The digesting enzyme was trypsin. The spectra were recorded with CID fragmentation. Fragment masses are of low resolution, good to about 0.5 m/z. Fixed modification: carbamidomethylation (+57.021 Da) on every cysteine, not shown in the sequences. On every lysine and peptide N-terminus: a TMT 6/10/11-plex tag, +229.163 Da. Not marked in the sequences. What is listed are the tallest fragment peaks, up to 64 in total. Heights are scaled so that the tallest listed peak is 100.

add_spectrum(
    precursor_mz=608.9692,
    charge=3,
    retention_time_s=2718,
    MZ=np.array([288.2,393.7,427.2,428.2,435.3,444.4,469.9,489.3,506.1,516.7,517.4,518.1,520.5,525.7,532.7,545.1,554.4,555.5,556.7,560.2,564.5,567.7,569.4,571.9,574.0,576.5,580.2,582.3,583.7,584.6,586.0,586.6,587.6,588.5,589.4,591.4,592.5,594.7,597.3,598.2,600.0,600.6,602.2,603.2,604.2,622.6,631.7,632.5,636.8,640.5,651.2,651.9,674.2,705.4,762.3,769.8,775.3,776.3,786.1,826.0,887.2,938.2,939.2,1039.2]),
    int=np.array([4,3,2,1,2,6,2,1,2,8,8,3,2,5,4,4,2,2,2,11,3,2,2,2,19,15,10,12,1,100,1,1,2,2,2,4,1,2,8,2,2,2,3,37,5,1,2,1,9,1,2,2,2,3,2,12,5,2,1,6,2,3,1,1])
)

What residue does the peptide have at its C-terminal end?
R, that is, arginine.

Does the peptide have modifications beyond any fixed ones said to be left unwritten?
None.

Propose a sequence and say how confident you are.
QGEGNATYTEEQLR
Assignment confidence: near certain

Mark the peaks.
precursor-H2O³⁺ 603.2, b9²⁺ 576.5, b12²⁺ 769.8, b8-H2O²⁺ 516.7, b13²⁺ 826.0, y6 775.3, b8²⁺ 525.7, y4 545.1, y2 288.2, b11²⁺ 705.4, y7 938.2, b7 887.2, y5 674.2, y7²⁺ 469.9, y6 iso1 776.3, y7 iso1 939.2

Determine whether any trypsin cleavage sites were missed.
No, none.

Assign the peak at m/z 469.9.
Identity of m/z 469.9: y7²⁺ - the last 7 residues (YTEEQLR), charge 2+.

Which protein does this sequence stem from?
DnaJ homolog subfamily C member 18 (Dnajc18, Q9CZJ9), residues 59 to 72.